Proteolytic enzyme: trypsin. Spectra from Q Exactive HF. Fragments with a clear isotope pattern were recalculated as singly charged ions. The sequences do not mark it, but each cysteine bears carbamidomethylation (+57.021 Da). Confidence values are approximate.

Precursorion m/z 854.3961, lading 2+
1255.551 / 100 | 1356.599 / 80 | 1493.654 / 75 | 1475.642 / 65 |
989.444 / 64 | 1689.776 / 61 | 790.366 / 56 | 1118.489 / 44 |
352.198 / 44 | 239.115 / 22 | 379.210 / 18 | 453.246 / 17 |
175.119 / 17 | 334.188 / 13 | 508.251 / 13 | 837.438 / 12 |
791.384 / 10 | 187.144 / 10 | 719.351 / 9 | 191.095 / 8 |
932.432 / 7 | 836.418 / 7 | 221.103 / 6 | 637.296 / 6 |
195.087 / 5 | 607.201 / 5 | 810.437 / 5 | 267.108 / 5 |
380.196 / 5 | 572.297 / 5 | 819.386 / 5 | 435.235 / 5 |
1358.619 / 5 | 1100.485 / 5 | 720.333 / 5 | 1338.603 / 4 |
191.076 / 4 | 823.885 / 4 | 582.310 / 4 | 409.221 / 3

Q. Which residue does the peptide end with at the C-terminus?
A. Arginine, R.

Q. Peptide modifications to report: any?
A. None to report.

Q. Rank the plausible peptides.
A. TIHTHEGGTHEEGFR (very high)

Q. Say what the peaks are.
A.
1255.551: y11
1356.599: y12
1493.654: y13
1475.642: y13-H2O
989.444: y9
1118.489: y10
352.198: b3
239.115: internal HT
379.210: y3
453.246: b4
175.119: y1
334.188: b3-H2O
508.251: y4
187.144: a2
719.351: b6
932.432: y8
221.103: internal HT-H2O
637.296: y5
267.108: internal HE
572.297: b5-H2O
435.235: b4-H2O
1100.485: y10-H2O

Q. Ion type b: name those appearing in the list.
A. b3, b4 and b6.

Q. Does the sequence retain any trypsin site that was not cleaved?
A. Zero missed sites.

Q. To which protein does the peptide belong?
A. DNA gyrase subunit B (gyrBR1, A0ABY3YTD2), residues 329 to 343; it is shared, with other genes numbering 1.